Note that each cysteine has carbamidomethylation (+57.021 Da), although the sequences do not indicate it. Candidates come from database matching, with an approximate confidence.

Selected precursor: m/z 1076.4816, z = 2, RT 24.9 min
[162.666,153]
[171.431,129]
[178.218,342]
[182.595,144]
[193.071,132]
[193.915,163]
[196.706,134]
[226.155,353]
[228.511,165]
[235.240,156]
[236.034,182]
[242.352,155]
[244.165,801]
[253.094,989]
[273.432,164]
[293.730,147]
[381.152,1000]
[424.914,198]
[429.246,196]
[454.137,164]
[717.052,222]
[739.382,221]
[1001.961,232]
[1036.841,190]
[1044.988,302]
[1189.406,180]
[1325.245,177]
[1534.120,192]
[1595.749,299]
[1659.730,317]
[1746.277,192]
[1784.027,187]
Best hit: DHQIGTGHEM[Oxidation]QYFYGQPK (prob. 0.90)
Modified residues: oxidation on M10
Cleavages seen: 5 of 17
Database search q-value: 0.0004
Organism: Flavobacterium johnsoniae
Stretches of unproven order: D1-H2, I4-Y12, F13-Y14, G15-Q16, P17-K18
Fragment annotation: 244.165 -> y2 | 429.246 -> y4 | 739.382 -> y6 | 253.094 -> b2 | 381.152 -> b3 | 226.155 -> y2-H2O | 1659.730 -> b14-CH4SO

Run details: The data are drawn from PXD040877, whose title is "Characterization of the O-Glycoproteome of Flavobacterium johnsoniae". The biological source of the sample is Flavobacterium johnsoniae UW101. Cleaved with trypsin. Instrument = Orbitrap Fusion Lumos.